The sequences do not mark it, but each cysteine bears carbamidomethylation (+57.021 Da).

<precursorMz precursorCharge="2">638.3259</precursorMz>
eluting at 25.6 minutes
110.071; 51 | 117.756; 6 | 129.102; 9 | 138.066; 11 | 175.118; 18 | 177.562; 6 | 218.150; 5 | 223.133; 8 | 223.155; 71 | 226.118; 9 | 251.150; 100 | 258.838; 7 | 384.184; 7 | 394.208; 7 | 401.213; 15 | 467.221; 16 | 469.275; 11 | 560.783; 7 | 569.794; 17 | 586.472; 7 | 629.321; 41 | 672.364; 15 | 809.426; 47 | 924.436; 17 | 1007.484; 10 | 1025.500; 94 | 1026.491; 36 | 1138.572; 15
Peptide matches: {"HLTDHGTLPER": "99%"}
Theoretical neutral mass: 1274.6367 Da
Precursor mass error: +0.4 ppm
Explained intensity: 82%
Source protein: ATP-dependent zinc metalloprotease FtsH (ftsH, A0ABN3ZFS3)
Position in protein: 599-609
Protein's organism: Bacillus atrophaeus
Residues the ladder does not order: G6-L8, P9-E10
Fragment assignments: 175.118 = y1; 401.213 = y3; 672.364 = y6; 809.426 = y7; 924.436 = y8; 1025.500 = y9; 1138.572 = y10; 569.794 = y10^2; 251.150 = b2; 467.221 = b4; 384.184 = y3-NH3; 1007.484 = y9-H2O; 560.783 = y10-H2O^2; 223.155 = a2; 629.321 = prec-H2O^2; 110.071 = imm. H

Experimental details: The sample derives from Bacillus atrophaeus ATCC 9372. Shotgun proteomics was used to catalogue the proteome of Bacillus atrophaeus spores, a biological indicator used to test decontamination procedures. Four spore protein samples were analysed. Recorded for this sample: strain: ATCC 9372; material: spores; extract: SDS-PAGE single band, trypsin digest. Cleavage enzyme: trypsin. Spectra were acquired on Q Exactive HF.